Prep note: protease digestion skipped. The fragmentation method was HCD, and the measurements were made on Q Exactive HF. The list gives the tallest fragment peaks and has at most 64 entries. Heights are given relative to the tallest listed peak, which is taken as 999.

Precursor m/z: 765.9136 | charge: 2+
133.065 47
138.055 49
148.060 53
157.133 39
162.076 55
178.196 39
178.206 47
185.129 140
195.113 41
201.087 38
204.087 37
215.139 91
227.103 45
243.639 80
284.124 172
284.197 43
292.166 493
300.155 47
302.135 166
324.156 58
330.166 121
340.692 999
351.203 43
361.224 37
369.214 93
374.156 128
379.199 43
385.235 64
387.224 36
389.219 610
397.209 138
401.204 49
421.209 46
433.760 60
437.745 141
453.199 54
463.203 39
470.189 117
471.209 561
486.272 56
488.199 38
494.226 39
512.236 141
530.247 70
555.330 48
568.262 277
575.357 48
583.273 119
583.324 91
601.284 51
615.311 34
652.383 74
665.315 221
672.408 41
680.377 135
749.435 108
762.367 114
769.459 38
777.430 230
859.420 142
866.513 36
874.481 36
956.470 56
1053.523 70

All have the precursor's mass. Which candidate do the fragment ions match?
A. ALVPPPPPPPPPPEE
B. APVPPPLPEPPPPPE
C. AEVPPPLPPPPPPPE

A, peptide ALVPPPPPPPPPPEE.

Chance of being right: 99%
Assigned peaks: y1 at 148.060 | a2 at 157.133 | b2 at 185.129 | b3 at 284.197 | internal PPP at 292.166 | internal PPE at 324.156 | y3 at 374.156 | internal PPPP at 389.219 | internal PPPE at 421.209 | y4-H2O at 453.199 | y4 at 471.209 | internal PPPPP at 486.272 | y5 at 568.262 | b6 at 575.357 | internal PPPPPP at 583.324 | internal PPPPPE at 615.311 | y6 at 665.315 | b7 at 672.408 | y7 at 762.367 | b8 at 769.459 | y8 at 859.420 | b9 at 866.513 | y9 at 956.470 | y10 at 1053.523